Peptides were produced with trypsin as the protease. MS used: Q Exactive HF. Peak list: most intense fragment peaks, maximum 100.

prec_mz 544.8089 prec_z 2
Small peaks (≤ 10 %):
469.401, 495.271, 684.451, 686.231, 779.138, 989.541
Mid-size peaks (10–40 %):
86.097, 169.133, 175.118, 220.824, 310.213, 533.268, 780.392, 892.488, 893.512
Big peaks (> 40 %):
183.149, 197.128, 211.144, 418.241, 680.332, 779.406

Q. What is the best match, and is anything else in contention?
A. VPIVFDSGVR, probability 0.99

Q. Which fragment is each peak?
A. {"86.097": "Imm-L/I", "169.133": "a2+", "175.118": "y1+", "183.149": "internal PI-CO", "197.128": "b2+", "211.144": "internal PI", "310.213": "b3+", "418.241": "y4+", "495.271": "y9++", "533.268": "y5+", "680.332": "y6+", "779.406": "y7+", "892.488": "y8+", "989.541": "y9+"}